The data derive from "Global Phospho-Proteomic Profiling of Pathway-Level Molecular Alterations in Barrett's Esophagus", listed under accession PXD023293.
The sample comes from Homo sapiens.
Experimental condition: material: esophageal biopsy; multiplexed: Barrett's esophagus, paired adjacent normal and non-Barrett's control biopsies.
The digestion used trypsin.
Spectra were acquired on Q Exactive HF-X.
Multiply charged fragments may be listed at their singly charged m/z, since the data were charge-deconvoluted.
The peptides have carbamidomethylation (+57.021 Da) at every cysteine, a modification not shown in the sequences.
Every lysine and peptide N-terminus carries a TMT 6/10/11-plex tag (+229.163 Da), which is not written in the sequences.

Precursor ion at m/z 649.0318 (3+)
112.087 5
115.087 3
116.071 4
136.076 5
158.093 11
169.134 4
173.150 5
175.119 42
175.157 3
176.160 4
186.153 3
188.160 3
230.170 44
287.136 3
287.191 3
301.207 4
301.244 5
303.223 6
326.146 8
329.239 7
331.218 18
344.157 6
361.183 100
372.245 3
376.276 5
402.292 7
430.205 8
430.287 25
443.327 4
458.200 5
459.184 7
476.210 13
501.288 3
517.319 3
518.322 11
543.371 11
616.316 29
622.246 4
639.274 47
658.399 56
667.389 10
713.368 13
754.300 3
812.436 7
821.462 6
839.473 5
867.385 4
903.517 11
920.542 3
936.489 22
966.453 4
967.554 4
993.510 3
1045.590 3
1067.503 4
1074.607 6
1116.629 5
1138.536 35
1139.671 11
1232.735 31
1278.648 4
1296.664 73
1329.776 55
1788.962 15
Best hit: AAEDPVAAAPRPLPAGGR - 99%
Chemical formula: C82[13C]4H142N25[15N]O25 | Calculated monoisotopic mass: 1944.0744 Da | Mass error: -0.4 ppm | Species: Homo sapiens
Annotated peaks: 112.087: immonium R-NH3; 158.093: y1-NH3+; 175.119: y1+; 230.170: cleaved tag; 301.207: b1+; 372.245: b2+; 501.288: b3+; 616.316: b4+; 667.389: y7+; 713.368: b5+; 812.436: b6+; 903.517: y9-NH3+; 920.542: y9+; 1045.590: y11-NH3+; 1116.629: y12-NH3+; 1232.735: y13+; 1329.776: y14+